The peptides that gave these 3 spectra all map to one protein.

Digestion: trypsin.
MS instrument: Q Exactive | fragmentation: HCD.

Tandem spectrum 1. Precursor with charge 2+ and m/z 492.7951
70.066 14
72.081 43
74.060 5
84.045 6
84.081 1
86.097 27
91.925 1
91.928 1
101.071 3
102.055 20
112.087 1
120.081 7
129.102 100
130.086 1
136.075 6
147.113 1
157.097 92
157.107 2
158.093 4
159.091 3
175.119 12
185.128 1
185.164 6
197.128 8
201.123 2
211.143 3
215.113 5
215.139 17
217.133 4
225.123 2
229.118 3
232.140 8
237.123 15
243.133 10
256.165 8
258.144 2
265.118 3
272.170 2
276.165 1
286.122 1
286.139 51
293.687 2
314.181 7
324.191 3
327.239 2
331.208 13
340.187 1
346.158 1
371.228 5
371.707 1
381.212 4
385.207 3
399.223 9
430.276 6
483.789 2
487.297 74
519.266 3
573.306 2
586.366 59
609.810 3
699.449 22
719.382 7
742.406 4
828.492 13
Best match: GVEIVGVVGR
Confidence: 99%
Close rivals: none
Assignments: y1 = 175.12 | y2 = 232.14 | y3 = 331.21 | y4 = 430.28 | y5 = 487.30 | y6 = 586.37 | y6²⁺ = 293.69 | y7 = 699.45 | y8 = 828.49 | b2 = 157.10 | b3 = 286.14 | b4 = 399.22 | y1-H2O = 157.11 | y1-NH3 = 158.09 | y2-NH3 = 215.11 | y3-NH3 = 314.18 | b4-H2O = 381.21 | a2 = 129.10 | a3 = 258.14 | a4 = 371.23 | parent-H2O²⁺ = 483.79 | VE-CO internal = 201.12 | EI-CO internal = 215.14 | EI-H2O internal = 225.12 | VE internal = 229.12 | EI internal = 243.13 | VGV internal = 256.17 | imm V = 72.08 | imm E-H2O = 84.05 | imm L/I = 86.10 | imm E = 102.06 | imm R-NH3 = 112.09

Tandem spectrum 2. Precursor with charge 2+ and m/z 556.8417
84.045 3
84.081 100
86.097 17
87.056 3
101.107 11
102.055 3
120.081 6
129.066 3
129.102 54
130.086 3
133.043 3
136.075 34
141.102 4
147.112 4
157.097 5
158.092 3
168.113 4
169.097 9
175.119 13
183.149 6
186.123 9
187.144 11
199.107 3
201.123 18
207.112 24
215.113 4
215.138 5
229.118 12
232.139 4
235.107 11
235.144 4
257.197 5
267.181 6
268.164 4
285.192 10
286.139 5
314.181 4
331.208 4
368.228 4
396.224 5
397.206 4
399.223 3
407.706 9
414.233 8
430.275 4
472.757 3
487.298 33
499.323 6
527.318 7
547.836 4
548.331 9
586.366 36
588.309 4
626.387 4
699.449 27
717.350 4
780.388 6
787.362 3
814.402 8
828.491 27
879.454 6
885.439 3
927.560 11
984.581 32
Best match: KGVEIVGVVGR
Confidence: 99%
Close rivals: none
Assignments: y1 = 175.12 | y2 = 232.14 | y3 = 331.21 | y4 = 430.28 | y5 = 487.30 | y6 = 586.37 | y7 = 699.45 | y8 = 828.49 | y9 = 927.56 | y10 = 984.58 | b2 = 186.12 | b3 = 285.19 | b4 = 414.23 | b5 = 527.32 | b6 = 626.39 | y1-NH3 = 158.09 | y2-NH3 = 215.11 | y3-NH3 = 314.18 | b2-H2O = 168.11 | b2-NH3 = 169.10 | b3-H2O = 267.18 | b3-NH3 = 268.16 | b4-H2O = 396.22 | b4-NH3 = 397.21 | a1 = 101.11 | a3 = 257.20 | a5 = 499.32 | parent-H2O²⁺ = 547.84 | parent-NH3²⁺ = 548.33 | GV-CO internal = 129.10 | GV internal = 157.10 | GVE internal = 286.14 | GVEI internal = 399.22 | imm E-H2O = 84.05 | imm K-NH3 = 84.08 | imm L/I = 86.10 | imm E = 102.06
Probable co-eluting peptide: DIAPEADNLR, charge 2, m/z 557.28; its peaks: b2 = 229.12 | y5 = 588.31 | y6 = 717.35 | y7 = 814.40 | y8 = 885.44

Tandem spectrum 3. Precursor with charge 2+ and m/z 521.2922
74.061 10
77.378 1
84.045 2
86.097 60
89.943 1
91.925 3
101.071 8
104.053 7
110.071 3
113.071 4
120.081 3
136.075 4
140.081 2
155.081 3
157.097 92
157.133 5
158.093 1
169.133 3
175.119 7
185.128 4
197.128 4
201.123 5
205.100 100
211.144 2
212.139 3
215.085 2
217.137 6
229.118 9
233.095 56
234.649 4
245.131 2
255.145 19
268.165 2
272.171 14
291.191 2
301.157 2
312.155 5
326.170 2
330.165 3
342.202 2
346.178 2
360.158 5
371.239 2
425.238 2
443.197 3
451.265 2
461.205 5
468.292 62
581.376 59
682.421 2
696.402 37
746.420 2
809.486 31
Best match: TMIDLPVPR
Confidence: 99%
Close rivals: none
Assignments: y1 = 175.12 | y2 = 272.17 | y3 = 371.24 | y4 = 468.29 | y4²⁺ = 234.65 | y5 = 581.38 | y5²⁺ = 291.19 | y6 = 696.40 | y7 = 809.49 | b2 = 233.10 | b3 = 346.18 | b4 = 461.21 | y1-NH3 = 158.09 | y2-NH3 = 255.15 | y4-NH3 = 451.27 | b2-H2O = 215.09 | b4-H2O = 443.20 | a1 = 74.06 | a2 = 205.10 | PV-CO internal = 169.13 | PV internal = 197.13 | ID-CO internal = 201.12 | LP internal = 211.14 | MI-CO internal = 217.14 | ID internal = 229.12 | MI internal = 245.13 | DLP internal = 326.17 | IDL internal = 342.20 | MID internal = 360.16 | DLPV internal = 425.24 | imm L/I = 86.10 | imm M = 104.05

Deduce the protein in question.
2,4-diaminopentanoate:NAD(P)+ oxidoreductase (SAMN05660923_00499, A0A1H2SQ70, Tepidimicrobium xylanilyticum).

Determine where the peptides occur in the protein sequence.
KGVEIVGVVGR (28-38), GVEIVGVVGR (29-38), TMIDLPVPR (329-337).

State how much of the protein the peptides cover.
The peptides cover 20 of the 348 residues, i.e. 6%.